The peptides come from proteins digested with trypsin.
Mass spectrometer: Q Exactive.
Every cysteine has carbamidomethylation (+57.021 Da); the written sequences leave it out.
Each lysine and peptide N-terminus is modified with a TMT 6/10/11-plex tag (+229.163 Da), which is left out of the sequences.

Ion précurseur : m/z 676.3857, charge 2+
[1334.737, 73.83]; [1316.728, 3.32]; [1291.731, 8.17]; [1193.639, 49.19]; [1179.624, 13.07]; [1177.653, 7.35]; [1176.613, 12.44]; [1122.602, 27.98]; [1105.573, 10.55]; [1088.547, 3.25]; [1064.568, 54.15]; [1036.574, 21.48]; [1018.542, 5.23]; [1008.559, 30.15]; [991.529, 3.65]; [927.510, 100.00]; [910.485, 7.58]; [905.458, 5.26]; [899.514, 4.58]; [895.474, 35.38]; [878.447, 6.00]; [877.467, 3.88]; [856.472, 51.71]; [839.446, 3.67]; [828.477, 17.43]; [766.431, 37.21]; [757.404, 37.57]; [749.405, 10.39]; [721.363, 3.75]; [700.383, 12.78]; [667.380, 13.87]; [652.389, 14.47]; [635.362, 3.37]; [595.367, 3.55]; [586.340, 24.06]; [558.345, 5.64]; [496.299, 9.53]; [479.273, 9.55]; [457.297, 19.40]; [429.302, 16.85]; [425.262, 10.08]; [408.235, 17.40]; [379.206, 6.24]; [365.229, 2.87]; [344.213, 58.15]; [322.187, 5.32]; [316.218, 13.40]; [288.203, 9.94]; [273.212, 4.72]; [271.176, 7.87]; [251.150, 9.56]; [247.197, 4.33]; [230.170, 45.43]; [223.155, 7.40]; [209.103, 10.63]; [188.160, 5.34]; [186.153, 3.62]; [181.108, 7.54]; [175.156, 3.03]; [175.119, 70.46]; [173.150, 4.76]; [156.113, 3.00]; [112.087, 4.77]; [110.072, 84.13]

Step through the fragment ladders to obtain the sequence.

The precursor at m/z 676.3857 with charge 2+ has a neutral mass of 1350.757 Da.

y series, C-terminal end first, starting from the mass of water plus a proton (19.018):
y1 175.119: +156.101 = R
y2 288.203: +113.084 = L/I
y3 425.262: +137.059 = H
y4 496.299: +71.037 = A
y5 595.367: +99.068 = V
y6 652.389: +57.022 = G
y7 766.431: +114.042 = N
y8 895.474: +129.043 = E
y9 1008.559: +113.085 = L/I
How far from the last y ion to MH+? 343.21 = N with the terminal +229.16

The b series is read from the N-terminus and starts from a proton (1.007):
b1 344.213: +343.206 = N with the terminal +229.16
b2 457.297: +113.084 = L/I
b3 586.340: +129.043 = E
b4 700.383: +114.043 = N
b5 757.404: +57.021 = G
b6 856.472: +99.068 = V
b7 927.510: +71.038 = A
b8 1064.568: +137.058 = H
b9 1177.653: +113.085 = L/I
Step from the last b ion to MH+ less water: 156.10 = R

With a calculated mass of 1350.757 Da, NIENGVAHIR is the matched peptide. Telling L from I takes more than these masses.

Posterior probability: 99%
Annotated peaks: 927.510 b7, 110.072 Imm-H, 175.119 y1, 344.213 b1, 1064.568 b8, 856.472 b6, 230.170 whole tag, 757.404 b5, 766.431 y7, 895.474 y8, 1008.559 y9, 586.340 b3, 1036.574 a8, 457.297 b2, 828.477 a6, 408.235 y3-NH3, 429.302 a2, 652.389 y6, 667.380 parent-H2O^2, 316.218 a1, 700.383 b4, 209.103 internal-AH, 749.405 y7-NH3, 425.262 y3, 288.203 y2, 251.150 internal-HI, 479.273 y4-NH3, 496.299 y4, 271.176 y2-NH3, 910.485 b7-NH3, 181.108 internal-AH-CO, 223.155 internal-HI-CO, 1177.653 b9, 878.447 y8-NH3, 558.345 a3, 322.187 internal-AHI, 112.087 Imm-R-NH3, 899.514 a7, 877.467 y8-H2O, 839.446 b6-NH3, 991.529 y9-NH3, 595.367 y5, 635.362 y6-NH3